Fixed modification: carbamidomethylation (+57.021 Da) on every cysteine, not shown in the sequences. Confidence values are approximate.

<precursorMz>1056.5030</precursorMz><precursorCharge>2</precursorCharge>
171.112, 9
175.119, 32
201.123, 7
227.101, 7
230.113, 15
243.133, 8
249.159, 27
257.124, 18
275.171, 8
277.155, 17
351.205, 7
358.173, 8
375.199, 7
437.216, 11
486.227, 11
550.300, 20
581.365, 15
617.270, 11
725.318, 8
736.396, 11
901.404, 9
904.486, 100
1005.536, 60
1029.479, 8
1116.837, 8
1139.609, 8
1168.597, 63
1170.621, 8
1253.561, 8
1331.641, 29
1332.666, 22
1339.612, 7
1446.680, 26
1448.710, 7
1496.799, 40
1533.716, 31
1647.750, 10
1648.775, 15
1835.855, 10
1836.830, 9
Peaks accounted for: {"175.119": "y1 +R", "437.216": "y3 +FD", "550.300": "y4 +L", "736.396": "y6 +SV", "904.486": "y8 +PA", "1005.536": "y9 +T", "1168.597": "y10 +Y", "1331.641": "y11 +Y", "1446.680": "y12 +D", "1533.716": "y13 +S", "1647.750": "y14 +N", "1835.855": "y16 +ST", "277.155": "b2 +LY", "249.159": "a2"}
Likeliest peptide: LYSTNSDYYTPASVLFDR
Probability: 0.99
Precursor error: +3.2 ppm
Intensity explained: 61%
Bond coverage: 12 of 17
Order taken from the database: L1-Y2, S3-T4, P11-A12, S13-V14, F16-D17
Likely interfering peptide: TQQQMPLFNTYSEVISVK, charge 2, m/z 1057.03; its peaks: b2 230.113, b3 358.173, b4 486.227, b5 617.270, y13 1496.799

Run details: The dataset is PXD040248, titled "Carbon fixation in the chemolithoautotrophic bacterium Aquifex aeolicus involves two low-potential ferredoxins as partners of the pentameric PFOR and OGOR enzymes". Sample source (organism): Aquifex aeolicus. Sample details: strain: VF5; material: cells; medium: SME mineral medium with thiosulfate under H2/CO2; time: late exponential phase; extract: total protein extract (5% SDS), S-Trap digestion. The sample was digested using trypsin. Peptides were fragmented with HCD and the spectra were recorded on Q Exactive.